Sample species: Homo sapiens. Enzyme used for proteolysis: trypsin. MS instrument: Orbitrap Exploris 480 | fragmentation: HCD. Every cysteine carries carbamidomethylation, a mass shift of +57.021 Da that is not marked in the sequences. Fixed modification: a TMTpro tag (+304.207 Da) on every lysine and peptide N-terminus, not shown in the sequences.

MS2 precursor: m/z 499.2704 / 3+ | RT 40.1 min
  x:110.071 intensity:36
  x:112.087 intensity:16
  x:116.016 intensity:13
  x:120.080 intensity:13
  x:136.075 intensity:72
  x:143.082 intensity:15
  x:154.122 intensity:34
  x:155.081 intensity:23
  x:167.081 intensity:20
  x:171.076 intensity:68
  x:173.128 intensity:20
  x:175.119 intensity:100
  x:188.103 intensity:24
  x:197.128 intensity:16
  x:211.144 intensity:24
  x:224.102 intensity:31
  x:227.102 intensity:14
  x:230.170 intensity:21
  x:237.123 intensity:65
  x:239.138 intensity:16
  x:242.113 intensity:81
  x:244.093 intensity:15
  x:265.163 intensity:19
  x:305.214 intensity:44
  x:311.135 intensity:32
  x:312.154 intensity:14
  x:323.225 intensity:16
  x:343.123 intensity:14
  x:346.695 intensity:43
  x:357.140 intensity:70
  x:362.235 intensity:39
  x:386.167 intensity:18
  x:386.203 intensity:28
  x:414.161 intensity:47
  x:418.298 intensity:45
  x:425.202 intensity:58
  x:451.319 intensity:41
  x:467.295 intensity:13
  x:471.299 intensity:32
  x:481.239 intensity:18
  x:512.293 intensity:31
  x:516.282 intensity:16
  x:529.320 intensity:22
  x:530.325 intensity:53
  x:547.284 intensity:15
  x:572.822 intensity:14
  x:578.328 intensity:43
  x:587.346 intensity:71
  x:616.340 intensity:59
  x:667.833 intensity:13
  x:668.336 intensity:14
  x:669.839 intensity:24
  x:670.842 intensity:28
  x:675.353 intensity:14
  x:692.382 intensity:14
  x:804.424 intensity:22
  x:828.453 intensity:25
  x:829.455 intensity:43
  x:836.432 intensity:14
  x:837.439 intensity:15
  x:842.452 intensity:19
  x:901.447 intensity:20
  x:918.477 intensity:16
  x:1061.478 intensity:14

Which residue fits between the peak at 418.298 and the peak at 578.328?
The residue matching the gap of 160.030 is cysteine (C) with carbamidomethylation, residue mass 160.031.

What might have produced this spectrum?
LCPEYPTRR (confidence 98%)

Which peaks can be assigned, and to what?
175.119 y1 | 529.320 y4 | 265.163 y4 2+ | 692.382 y5 | 346.695 y5 2+ | 918.477 y7 | 418.298 b1 | 578.328 b2 | 804.424 b4 | 512.293 y4-NH3 | 675.353 y5-NH3 | 901.447 y7-NH3 | 1061.478 y8-NH3 | 112.087 R-NH3 immonium | 136.075 Y immonium | 305.214 tag ion

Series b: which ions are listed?
b1, b2 and b4.

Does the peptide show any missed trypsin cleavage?
n = 1; after R8.